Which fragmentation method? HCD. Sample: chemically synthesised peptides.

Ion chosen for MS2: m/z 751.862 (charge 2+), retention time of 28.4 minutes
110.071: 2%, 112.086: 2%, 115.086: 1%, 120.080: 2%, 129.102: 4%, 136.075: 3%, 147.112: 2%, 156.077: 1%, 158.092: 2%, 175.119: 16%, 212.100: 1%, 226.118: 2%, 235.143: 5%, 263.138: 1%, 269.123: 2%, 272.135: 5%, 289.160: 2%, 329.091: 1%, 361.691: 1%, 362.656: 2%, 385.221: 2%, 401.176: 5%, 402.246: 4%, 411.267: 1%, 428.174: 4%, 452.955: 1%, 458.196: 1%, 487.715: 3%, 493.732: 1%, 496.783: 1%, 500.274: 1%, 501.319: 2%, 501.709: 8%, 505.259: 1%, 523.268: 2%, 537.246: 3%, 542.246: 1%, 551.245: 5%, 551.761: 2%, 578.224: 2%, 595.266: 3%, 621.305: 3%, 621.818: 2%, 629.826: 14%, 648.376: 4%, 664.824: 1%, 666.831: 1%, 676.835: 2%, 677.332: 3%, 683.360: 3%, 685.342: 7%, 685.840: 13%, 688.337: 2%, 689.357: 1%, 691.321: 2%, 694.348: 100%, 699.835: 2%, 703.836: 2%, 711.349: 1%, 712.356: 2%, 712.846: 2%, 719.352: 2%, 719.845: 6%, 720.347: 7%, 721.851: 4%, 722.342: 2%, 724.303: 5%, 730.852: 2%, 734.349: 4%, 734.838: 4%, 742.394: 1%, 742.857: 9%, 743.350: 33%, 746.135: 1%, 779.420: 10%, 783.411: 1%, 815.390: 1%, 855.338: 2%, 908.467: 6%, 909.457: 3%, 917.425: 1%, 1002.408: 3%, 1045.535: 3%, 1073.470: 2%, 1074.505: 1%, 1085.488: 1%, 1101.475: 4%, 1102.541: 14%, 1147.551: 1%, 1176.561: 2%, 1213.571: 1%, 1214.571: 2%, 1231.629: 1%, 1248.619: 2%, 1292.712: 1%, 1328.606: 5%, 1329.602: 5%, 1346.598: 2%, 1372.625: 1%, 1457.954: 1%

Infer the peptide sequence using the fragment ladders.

The neutral mass is 1501.709 Da for the 2+ precursor at m/z 751.862.

y series, reading in from the C-terminus, initial value water plus a proton (19.018):
y1 175.119: +156.101 = R
y2 289.160: +114.041 = N
y3 402.246: +113.086 = L/I
y4 501.319: +99.073 = V
y5 648.376: +147.057 = F
y6 779.420: +131.044 = M
y7 908.467: +129.047 = E
y8 1045.535: +137.068 = H
y9 1102.541: +57.006 = G
From the final y ion to the full peptide (MH+): 400.18 = an unassigned stretch

The b-ion series, read from the N-terminus, with a start of 1.007 (one proton):
b ion 401.176: +400.169 = an unassigned stretch
b ion 458.196: +57.020 = G
b ion 595.266: +137.070 = H
b ion 724.303: +129.037 = E
b ion 855.338: +131.035 = M
b ion 1002.408: +147.070 = F
b ion 1101.475: +99.067 = V
b ion 1214.571: +113.096 = L/I
b ion 1328.606: +114.035 = N
Remaining mass between the last b ion and MH+ - H2O: 156.10 = R

What the steps support is (400.169 Da)GHEMFVLNR; they leave the rest open. Each L may be isoleucine.

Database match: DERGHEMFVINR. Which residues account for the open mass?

400.169 = DER (calculated 400.171)
Whole peptide: calculated 1501.710 Da, measured 1501.709.

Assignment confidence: 99%
Fragment ions:
175.119 → y1+
289.160 → y2+
402.246 → y3+
501.319 → y4+
648.376 → y5+
779.420 → y6+
908.467 → y7+
1045.535 → y8+
523.268 → y8++
1102.541 → y9+
629.826 → y10++
694.348 → y11++
401.176 → b3+
458.196 → b4+
595.266 → b5+
724.303 → b6+
362.656 → b6++
855.338 → b7+
428.174 → b7++
1002.408 → b8+
501.709 → b8++
1101.475 → b9+
551.245 → b9++
1214.571 → b10+
1328.606 → b11+
158.092 → y1-NH3+
272.135 → y2-NH3+
385.221 → y3-NH3+
621.305 → y10-NH3++
685.342 → y11-H2O++
685.840 → y11-NH3++
578.224 → b5-NH3+
542.246 → b9-H2O++
742.857 → prec-H2O++
743.350 → prec-NH3++
110.071 → Imm-H
112.086 → Imm-R-NH3
120.080 → Imm-F
1329.602 → b11+ 13C